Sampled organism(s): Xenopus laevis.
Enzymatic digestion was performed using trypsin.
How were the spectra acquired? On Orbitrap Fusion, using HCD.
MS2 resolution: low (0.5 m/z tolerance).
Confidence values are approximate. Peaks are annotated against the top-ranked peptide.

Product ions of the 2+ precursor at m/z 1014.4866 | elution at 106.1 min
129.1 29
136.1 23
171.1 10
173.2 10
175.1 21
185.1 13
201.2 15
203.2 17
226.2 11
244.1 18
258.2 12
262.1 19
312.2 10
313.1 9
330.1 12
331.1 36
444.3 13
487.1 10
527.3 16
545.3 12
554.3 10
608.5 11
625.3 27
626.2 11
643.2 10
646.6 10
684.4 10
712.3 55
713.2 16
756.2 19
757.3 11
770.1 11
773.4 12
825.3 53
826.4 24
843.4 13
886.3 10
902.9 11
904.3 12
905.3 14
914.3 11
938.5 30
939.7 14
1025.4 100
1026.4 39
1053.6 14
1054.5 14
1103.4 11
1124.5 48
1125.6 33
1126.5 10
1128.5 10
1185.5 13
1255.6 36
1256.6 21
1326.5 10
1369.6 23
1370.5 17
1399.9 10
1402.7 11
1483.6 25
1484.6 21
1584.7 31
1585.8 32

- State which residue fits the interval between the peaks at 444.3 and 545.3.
  The gap equals 101.0 and corresponds to threonine (T), which has a residue mass of 101.0.

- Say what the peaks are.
  175.1 y1, 262.1 y2, 625.3 y5, 712.3 y6, 825.3 y7, 938.5 y8, 1025.4 y9, 1124.5 y10, 1255.6 y11, 1369.6 y12, 1483.6 y13, 1584.7 y14, 331.1 b3, 444.3 b4, 545.3 b5, 773.4 b7, 904.3 b8, 244.1 y2-H2O, 185.1 b2-H2O, 527.3 b5-H2O, 756.2 b7-NH3, 886.3 b8-H2O, 1185.5 b11-H2O, 626.2 y5 13C, 713.2 y6 13C, 757.3 b7-NH3 13C, 826.4 y7 13C, 1026.4 y9 13C, 1125.6 y10 13C, 1256.6 y11 13C, 1370.5 y12 13C, 1484.6 y13 13C, 1585.8 y14 13C

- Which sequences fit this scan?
    SDQLTNNMVSILSSFESR (0.99)

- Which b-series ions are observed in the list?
  b3, b4, b5, b7 and b8.

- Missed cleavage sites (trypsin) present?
  Missed sites: 0.